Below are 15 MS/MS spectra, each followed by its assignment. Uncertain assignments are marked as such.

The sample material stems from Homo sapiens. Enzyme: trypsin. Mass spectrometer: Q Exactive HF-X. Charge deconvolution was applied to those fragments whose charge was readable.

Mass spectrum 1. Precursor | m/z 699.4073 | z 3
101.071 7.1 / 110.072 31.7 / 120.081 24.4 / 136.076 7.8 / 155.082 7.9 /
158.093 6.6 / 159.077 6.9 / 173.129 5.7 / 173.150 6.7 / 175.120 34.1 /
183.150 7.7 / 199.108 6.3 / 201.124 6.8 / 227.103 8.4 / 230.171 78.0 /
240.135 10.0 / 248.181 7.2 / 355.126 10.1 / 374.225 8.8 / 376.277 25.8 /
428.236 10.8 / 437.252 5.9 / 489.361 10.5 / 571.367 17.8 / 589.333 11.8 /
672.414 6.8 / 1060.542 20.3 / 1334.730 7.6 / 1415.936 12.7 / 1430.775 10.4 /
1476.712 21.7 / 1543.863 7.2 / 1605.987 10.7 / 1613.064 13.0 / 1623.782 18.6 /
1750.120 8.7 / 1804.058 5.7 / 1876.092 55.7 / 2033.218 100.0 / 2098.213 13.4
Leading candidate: [TMT6plex]-M[Oxidation]DGMTIK[TMT6plex]ENIIK[TMT6plex]
Posterior probability: 40%
Alternatives: [TMT6plex]-MDGM[Oxidation]TIK[TMT6plex]ENIIK[TMT6plex] (prob. 20%); something else (prob. 40%)
Measured neutral mass: 2095.200 Da
Marked peaks for the leading candidate: {"whole tag": 230.171, "y1": 376.277, "b2-CH4SO": 428.236, "y2": 489.361, "b9-CH4SO": 1430.775, "b10-CH4SO": 1543.863}

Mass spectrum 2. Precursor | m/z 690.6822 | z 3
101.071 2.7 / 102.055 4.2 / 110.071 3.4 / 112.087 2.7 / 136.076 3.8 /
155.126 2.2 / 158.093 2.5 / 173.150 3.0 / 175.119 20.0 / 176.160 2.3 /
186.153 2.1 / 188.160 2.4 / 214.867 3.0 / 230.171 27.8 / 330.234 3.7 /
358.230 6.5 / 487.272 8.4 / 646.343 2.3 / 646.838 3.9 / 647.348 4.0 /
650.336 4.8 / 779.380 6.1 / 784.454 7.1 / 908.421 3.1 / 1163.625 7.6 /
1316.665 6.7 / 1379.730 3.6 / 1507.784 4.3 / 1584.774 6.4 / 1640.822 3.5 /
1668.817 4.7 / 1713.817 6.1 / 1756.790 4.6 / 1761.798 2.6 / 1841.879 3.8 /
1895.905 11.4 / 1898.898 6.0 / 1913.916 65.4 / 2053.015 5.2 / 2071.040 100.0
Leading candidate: [TMT6plex]-QEYEEGGK[TMT6plex]QC[Carbamidomethyl]VER
Posterior probability: 99%
Mods: a TMT 6/10/11-plex tag on the N-terminus, a TMT 6/10/11-plex tag on K8 and carbamidomethylation on C10 | Molecular formula: C81[13C]8H142N22[15N]2O30S | Calculated monoisotopic mass: 2069.0253 Da | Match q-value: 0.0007 | Measured neutral mass: 2069.025 Da
Marked peaks: {"immonium Q": 101.071, "immonium E": 102.055, "immonium R-NH3": 112.087, "immonium Y": 136.076, "y1-NH3": 158.093, "y1": 175.119, "whole tag": 230.171, "a1": 330.234, "b1": 358.230, "b2": 487.272, "y9++": 646.343, "b3": 650.336, "b4": 779.380, "b5": 908.421, "b8": 1379.730, "b9": 1507.784}

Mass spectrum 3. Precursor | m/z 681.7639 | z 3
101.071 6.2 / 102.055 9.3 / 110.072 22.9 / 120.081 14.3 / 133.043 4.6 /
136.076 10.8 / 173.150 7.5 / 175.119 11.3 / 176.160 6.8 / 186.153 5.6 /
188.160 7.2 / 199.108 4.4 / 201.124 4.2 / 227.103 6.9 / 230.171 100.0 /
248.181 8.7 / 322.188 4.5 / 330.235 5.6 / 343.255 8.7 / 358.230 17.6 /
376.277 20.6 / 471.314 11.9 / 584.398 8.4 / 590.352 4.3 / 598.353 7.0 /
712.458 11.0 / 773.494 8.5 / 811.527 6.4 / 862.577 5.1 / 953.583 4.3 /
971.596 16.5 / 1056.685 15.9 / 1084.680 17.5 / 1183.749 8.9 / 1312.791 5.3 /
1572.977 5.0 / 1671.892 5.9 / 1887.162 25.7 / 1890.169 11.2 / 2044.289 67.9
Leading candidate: [TMT6plex]-QLLQVIQEK[TMT6plex]EK[TMT6plex]
Posterior probability: 99%
Mods: a TMT 6/10/11-plex tag on the N-terminus, a TMT 6/10/11-plex tag on K9 and a TMT 6/10/11-plex tag on K11 | Molecular formula: C84[13C]12H166N19[15N]3O25 | Calculated monoisotopic mass: 2042.2708 Da | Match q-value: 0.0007 | Measured neutral mass: 2042.270 Da
Marked peaks: {"immonium Q": 101.071, "immonium E": 102.055, "whole tag": 230.171, "a1": 330.235, "b1": 358.230, "y1": 376.277, "b2": 471.314, "b3": 584.398, "b4": 712.458, "b5": 811.527, "y3": 862.577, "y9": 1572.977}

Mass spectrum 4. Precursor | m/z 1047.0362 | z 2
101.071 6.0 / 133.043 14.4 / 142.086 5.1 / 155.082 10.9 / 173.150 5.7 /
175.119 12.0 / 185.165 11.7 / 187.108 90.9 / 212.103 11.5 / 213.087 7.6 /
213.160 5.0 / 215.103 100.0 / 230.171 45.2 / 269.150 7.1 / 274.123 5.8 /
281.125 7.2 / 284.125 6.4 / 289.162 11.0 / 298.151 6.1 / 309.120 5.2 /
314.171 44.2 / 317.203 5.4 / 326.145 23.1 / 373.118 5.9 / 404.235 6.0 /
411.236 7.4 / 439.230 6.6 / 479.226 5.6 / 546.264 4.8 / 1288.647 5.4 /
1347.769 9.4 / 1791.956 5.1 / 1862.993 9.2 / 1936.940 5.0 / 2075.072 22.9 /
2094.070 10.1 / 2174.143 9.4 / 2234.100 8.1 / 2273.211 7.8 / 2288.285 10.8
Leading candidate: [TMT6plex]-SSLNSSPWSGLMALGNSR
Posterior probability: 60%
Alternatives: something else (prob. 40%)
Measured neutral mass: 2092.058 Da
Marked peaks: {"y1": 175.119, "whole tag": 230.171, "b1": 317.203, "b2": 404.235, "y12": 1288.647}

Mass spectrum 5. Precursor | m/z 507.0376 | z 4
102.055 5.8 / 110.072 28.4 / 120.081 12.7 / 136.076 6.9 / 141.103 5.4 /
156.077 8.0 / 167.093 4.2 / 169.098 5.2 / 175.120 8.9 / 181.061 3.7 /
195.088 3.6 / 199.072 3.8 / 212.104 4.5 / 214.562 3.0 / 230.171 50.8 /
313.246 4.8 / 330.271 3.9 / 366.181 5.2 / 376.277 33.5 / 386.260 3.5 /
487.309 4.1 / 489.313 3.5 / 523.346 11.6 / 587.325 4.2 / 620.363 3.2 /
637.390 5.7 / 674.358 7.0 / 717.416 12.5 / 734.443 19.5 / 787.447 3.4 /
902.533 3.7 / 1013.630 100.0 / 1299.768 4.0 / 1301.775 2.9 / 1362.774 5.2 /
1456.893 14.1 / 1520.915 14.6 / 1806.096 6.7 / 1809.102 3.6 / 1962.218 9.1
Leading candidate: [Acetyl]-SSGNAK[TMT6plex]IGHPAPNFK[TMT6plex]
Posterior probability: 90%
Mods: acetylation on the N-terminus, a TMT 6/10/11-plex tag on K6 and a TMT 6/10/11-plex tag on K15 | Molecular formula: C85[13C]8H147N23[15N]2O25 | Calculated monoisotopic mass: 2024.1209 Da | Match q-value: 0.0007 | Measured neutral mass: 2024.121 Da
Marked peaks: {"a1": 102.055, "immonium H": 110.072, "immonium F": 120.081, "b2-H2O": 199.072, "whole tag": 230.171, "y1": 376.277, "y2": 523.346, "y3-NH3": 620.363, "y3": 637.390, "y4-NH3": 717.416, "y4": 734.443, "y6": 902.533}

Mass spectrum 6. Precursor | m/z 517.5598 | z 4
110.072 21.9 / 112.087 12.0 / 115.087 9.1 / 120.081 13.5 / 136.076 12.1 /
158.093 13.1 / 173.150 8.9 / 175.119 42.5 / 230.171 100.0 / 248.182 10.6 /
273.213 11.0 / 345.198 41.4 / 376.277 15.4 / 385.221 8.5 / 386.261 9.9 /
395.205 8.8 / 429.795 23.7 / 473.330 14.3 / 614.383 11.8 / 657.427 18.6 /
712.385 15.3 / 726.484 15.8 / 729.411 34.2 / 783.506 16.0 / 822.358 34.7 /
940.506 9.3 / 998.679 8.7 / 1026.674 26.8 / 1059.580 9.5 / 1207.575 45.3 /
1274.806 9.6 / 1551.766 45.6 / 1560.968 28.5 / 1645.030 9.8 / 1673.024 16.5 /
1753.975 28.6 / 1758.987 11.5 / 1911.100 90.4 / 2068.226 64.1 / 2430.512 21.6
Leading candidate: [TMT6plex]-GSGK[TMT6plex]K[TMT6plex]ELVGEYGR
Posterior probability: 90%
Mods: a TMT 6/10/11-plex tag on the N-terminus, a TMT 6/10/11-plex tag on K4 and a TMT 6/10/11-plex tag on K5 | Molecular formula: C83[13C]12H158N21[15N]3O26 | Calculated monoisotopic mass: 2066.2093 Da | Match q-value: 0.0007 | Measured neutral mass: 2066.210 Da
Marked peaks: {"immonium R-NH3": 112.087, "immonium Y": 136.076, "y1-NH3": 158.093, "y1": 175.119, "whole tag": 230.171, "y3": 395.205, "b6": 1274.806, "a10": 1645.030, "b10": 1673.024}

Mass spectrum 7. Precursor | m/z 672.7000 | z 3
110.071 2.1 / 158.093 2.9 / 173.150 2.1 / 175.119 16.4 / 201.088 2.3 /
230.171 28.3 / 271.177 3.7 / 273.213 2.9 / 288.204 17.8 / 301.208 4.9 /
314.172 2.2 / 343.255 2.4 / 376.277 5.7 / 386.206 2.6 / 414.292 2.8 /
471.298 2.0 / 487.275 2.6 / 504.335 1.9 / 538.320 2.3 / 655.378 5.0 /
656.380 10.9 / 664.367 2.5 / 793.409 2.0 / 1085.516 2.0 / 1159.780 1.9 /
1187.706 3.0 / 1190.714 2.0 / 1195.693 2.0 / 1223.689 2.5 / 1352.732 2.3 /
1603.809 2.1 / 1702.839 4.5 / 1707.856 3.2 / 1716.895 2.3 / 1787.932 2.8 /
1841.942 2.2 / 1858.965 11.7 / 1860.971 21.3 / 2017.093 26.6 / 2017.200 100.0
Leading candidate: [TMT6plex]-ALC[Carbamidomethyl]K[TMT6plex]YEEC[Carbamidomethyl]QK[TMT6plex]
Posterior probability: 90%
Mods: a TMT 6/10/11-plex tag on the N-terminus, carbamidomethylation on C3, a TMT 6/10/11-plex tag on K4, carbamidomethylation on C8 and a TMT 6/10/11-plex tag on K10 | Molecular formula: C79[13C]12H149N18[15N]3O25S2 | Calculated monoisotopic mass: 2015.0789 Da | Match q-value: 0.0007 | Measured neutral mass: 2015.078 Da
Marked peaks: {"whole tag": 230.171, "a1": 273.213, "b1": 301.208, "y1": 376.277, "b2": 414.292, "y2": 504.335, "y3": 664.367, "y4": 793.409, "y6": 1085.516, "a6": 1195.693, "b6": 1223.689, "b7": 1352.732}

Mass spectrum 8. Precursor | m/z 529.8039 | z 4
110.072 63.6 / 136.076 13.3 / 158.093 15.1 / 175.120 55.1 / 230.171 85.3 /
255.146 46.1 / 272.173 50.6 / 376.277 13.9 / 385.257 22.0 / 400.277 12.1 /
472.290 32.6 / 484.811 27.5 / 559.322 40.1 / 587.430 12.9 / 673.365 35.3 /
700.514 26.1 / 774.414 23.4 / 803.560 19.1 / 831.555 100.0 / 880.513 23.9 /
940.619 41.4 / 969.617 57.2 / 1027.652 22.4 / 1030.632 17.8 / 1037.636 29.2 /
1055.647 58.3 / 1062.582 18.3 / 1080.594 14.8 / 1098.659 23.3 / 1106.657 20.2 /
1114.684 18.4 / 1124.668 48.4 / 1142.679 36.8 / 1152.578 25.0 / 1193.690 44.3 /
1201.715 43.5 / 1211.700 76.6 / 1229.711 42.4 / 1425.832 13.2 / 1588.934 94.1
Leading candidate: [TMT6plex]-K[TMT6plex]LMHSSSLTNSSIPR
Posterior probability: 99%
Mods: a TMT 6/10/11-plex tag on the N-terminus and a TMT 6/10/11-plex tag on K1 | Molecular formula: C85[13C]8H160N24[15N]2O27S | Calculated monoisotopic mass: 2115.1876 Da | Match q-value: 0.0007 | Measured neutral mass: 2115.186 Da
Marked peaks: {"immonium H": 110.072, "y1-NH3": 158.093, "y1": 175.120, "whole tag": 230.171, "y2-NH3": 255.146, "y2": 272.173, "y3": 385.257, "y4": 472.290, "b4++": 484.811, "y5": 559.322, "b1": 587.430, "y6": 673.365, "b2": 700.514, "y7": 774.414, "a3": 803.560, "b3": 831.555, "a5": 1027.652, "b5-H2O": 1037.636, "b5": 1055.647, "a6": 1114.684, "b6-H2O": 1124.668, "b6": 1142.679, "a7": 1201.715, "b7-H2O": 1211.700, "b7": 1229.711, "b9-H2O": 1425.832}

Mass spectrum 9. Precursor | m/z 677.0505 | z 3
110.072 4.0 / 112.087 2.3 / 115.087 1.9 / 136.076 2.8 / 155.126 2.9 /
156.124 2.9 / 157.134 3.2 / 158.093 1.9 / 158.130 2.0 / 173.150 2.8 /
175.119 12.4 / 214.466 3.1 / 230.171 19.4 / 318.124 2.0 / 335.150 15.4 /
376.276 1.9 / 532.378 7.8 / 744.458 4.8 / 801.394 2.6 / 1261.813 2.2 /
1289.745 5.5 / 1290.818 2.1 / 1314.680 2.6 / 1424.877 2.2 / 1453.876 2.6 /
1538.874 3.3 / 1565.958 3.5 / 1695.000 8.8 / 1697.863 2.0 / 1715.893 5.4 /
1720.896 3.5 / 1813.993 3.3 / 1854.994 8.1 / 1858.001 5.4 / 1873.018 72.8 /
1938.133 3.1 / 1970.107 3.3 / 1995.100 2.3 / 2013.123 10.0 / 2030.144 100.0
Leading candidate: [TMT6plex]-K[TMT6plex]ESK[TMT6plex]EYLEC[Carbamidomethyl]R
Posterior probability: 90%
Mods: a TMT 6/10/11-plex tag on the N-terminus, a TMT 6/10/11-plex tag on K1, a TMT 6/10/11-plex tag on K4 and carbamidomethylation on C9 | Molecular formula: C80[13C]12H152N19[15N]3O26S | Calculated monoisotopic mass: 2028.1282 Da | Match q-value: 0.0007 | Measured neutral mass: 2028.130 Da
Marked peaks: {"immonium R-NH3": 112.087, "immonium Y": 136.076, "y1-NH3": 158.093, "y1": 175.119, "whole tag": 230.171, "y2-NH3": 318.124, "y2": 335.150, "b7": 1565.958, "b8": 1695.000}

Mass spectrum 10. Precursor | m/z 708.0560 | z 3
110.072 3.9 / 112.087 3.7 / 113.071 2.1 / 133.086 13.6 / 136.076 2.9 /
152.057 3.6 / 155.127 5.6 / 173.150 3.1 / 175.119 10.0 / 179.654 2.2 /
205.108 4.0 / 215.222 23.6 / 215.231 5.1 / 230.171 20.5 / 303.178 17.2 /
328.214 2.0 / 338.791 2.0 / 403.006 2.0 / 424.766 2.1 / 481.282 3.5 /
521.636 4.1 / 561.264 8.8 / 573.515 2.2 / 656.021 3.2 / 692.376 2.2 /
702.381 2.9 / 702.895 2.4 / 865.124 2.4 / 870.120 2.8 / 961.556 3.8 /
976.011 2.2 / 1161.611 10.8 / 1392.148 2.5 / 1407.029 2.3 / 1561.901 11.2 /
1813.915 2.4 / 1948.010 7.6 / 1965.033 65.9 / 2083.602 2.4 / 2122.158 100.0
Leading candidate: [TMT6plex]-QMK[TMT6plex]DK[TMT6plex]QDEEQR
Posterior probability: 90%
Mods: a TMT 6/10/11-plex tag on the N-terminus, a TMT 6/10/11-plex tag on K3 and a TMT 6/10/11-plex tag on K5 | Molecular formula: C80[13C]12H155N22[15N]3O29S | Calculated monoisotopic mass: 2121.1457 Da | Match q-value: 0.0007 | Measured neutral mass: 2121.146 Da
Marked peaks: {"immonium R-NH3": 112.087, "y1": 175.119, "whole tag": 230.171, "y2": 303.178, "b4++": 481.282, "y4": 561.264, "parent-NH3+++": 702.381, "b4": 961.556, "y7": 1161.611, "b7": 1561.901, "parent": 2122.158}

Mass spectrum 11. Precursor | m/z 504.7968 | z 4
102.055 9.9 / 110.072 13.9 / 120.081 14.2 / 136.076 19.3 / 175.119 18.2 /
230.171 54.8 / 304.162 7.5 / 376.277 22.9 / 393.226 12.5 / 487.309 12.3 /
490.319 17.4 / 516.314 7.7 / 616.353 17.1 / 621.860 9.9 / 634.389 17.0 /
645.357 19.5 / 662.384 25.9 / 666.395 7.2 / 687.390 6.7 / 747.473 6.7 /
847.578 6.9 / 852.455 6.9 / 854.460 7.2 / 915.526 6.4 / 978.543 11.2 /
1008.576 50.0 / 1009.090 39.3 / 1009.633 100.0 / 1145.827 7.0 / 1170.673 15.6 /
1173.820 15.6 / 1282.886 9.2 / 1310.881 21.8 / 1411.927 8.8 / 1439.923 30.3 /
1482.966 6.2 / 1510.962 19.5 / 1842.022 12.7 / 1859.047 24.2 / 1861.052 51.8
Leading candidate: [TMT6plex]-RFEIAC[Carbamidomethyl]YK[TMT6plex]NK[TMT6plex]
Posterior probability: 99%
Mods: a TMT 6/10/11-plex tag on the N-terminus, carbamidomethylation on C6, a TMT 6/10/11-plex tag on K8 and a TMT 6/10/11-plex tag on K10 | Molecular formula: C83[13C]12H153N20[15N]3O22S | Calculated monoisotopic mass: 2015.1595 Da | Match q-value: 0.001 | Measured neutral mass: 2015.158 Da
Marked peaks: {"immonium E": 102.055, "immonium F": 120.081, "immonium Y": 136.076, "whole tag": 230.171, "y1": 376.277, "y2": 490.319, "b2-NH3": 516.314, "a3": 634.389, "b3-NH3": 645.357, "b3": 662.384, "y3": 847.578, "y5": 1170.673}

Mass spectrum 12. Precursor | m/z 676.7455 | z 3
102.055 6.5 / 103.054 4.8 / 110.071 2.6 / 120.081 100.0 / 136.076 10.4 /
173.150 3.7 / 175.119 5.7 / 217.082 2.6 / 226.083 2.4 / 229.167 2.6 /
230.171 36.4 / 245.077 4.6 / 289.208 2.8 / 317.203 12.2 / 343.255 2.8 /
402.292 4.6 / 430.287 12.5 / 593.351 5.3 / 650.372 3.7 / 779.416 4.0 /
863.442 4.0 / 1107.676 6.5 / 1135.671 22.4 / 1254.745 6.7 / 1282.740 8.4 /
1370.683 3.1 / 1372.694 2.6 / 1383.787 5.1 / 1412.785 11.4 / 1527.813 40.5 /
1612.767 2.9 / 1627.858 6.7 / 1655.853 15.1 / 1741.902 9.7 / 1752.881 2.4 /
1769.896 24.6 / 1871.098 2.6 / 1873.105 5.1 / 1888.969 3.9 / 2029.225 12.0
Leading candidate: [TMT6plex]-LELAEQK[TMT6plex]LQQTLR
Posterior probability: 60%
Alternatives: something else (prob. 40%)
Measured neutral mass: 2027.215 Da
Marked peaks: {"immonium E": 102.055, "y1": 175.119, "whole tag": 230.171, "b1": 343.255}

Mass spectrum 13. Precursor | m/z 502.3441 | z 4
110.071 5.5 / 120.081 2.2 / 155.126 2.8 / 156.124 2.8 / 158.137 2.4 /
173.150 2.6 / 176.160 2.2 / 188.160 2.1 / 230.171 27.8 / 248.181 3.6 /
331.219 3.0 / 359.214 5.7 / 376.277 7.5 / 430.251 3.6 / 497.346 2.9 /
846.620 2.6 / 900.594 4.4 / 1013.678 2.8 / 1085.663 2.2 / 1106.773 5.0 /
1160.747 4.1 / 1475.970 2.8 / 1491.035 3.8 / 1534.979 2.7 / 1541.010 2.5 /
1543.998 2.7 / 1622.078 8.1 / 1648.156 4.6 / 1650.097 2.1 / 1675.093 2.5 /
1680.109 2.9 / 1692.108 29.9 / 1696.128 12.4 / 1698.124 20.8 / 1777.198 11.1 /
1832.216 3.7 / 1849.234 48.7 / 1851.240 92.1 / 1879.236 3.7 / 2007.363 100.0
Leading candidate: [TMT6plex]-EALK[TMT6plex]LFLK[TMT6plex]K[TMT6plex]
Posterior probability: 90%
Mods: a TMT 6/10/11-plex tag on the N-terminus, a TMT 6/10/11-plex tag on K4, a TMT 6/10/11-plex tag on K8 and a TMT 6/10/11-plex tag on K9 | Molecular formula: C85[13C]16H172N16[15N]4O20 | Calculated monoisotopic mass: 2005.3475 Da | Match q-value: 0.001 | Measured neutral mass: 2005.347 Da
Marked peaks: {"immonium F": 120.081, "whole tag": 230.171, "a1": 331.219, "b1": 359.214, "y1": 376.277, "b2": 430.251, "y4++": 497.346, "y3": 846.620, "b4": 900.594, "b5": 1013.678, "y5": 1106.773, "b6": 1160.747, "y8": 1648.156}

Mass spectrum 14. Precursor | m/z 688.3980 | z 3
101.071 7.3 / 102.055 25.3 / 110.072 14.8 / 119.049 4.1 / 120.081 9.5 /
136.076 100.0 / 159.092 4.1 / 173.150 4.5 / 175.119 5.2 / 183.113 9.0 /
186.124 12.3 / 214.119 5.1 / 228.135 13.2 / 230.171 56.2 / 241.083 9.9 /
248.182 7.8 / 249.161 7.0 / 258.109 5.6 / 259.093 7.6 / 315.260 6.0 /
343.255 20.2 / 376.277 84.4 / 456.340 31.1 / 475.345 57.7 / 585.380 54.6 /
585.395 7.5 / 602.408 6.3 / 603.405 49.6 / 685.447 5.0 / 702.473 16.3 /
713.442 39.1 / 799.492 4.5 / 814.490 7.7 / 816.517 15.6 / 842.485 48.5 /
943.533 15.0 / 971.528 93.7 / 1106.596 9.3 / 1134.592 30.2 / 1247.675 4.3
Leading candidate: [TMT6plex]-LIEQEEYLNVQVK[TMT6plex]
Posterior probability: 99%
Mods: a TMT 6/10/11-plex tag on the N-terminus and a TMT 6/10/11-plex tag on K13 | Molecular formula: C88[13C]8H157N19[15N]2O28 | Calculated monoisotopic mass: 2062.1716 Da | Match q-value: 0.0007 | Measured neutral mass: 2062.172 Da
Marked peaks: {"immonium Q": 101.071, "immonium E": 102.055, "immonium Y": 136.076, "NV-CO internal": 186.124, "NV internal": 214.119, "LN internal": 228.135, "whole tag": 230.171, "EE-H2O internal": 241.083, "EQ internal": 258.109, "EE internal": 259.093, "a1": 315.260, "b1": 343.255, "y1": 376.277, "b2": 456.340, "y2": 475.345, "b3": 585.380, "y3-H2O": 585.395, "y3": 603.405, "y4-NH3": 685.447, "y4": 702.473, "b4": 713.442, "y5-NH3": 799.492, "a5": 814.490, "y5": 816.517, "b5": 842.485, "a6": 943.533, "b6": 971.528, "a7": 1106.596, "b7": 1134.592, "b8": 1247.675}

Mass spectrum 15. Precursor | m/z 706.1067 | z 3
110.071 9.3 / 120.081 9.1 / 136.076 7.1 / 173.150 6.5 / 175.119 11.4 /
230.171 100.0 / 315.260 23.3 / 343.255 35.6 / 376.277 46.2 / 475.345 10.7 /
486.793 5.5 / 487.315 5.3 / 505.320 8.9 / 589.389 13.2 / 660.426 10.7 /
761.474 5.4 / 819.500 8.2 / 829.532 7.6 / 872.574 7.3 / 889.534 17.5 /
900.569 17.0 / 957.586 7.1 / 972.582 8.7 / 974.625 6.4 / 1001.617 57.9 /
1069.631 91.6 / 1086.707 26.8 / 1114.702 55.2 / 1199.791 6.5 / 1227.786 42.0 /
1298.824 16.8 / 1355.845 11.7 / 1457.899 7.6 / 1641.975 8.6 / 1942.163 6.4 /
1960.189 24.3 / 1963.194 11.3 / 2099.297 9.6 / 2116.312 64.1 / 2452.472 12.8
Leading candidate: [TMT6plex]-NQK[TMT6plex]ATILAGTANVK[TMT6plex]
Posterior probability: 99%
Mods: a TMT 6/10/11-plex tag on the N-terminus, a TMT 6/10/11-plex tag on K3 and a TMT 6/10/11-plex tag on K14 | Molecular formula: C85[13C]12H169N22[15N]3O26 | Calculated monoisotopic mass: 2115.2984 Da | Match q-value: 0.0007 | Measured neutral mass: 2115.298 Da
Marked peaks: {"whole tag": 230.171, "y1": 376.277, "y2": 475.345, "y3": 589.389, "y4": 660.426, "y5": 761.474, "b3": 829.532, "a4": 872.574, "y7": 889.534, "b4": 900.569, "b5": 1001.617, "a6": 1086.707, "b6": 1114.702, "a7": 1199.791, "b7": 1227.786, "b8": 1298.824, "b9": 1355.845, "b12": 1641.975, "parent": 2116.312}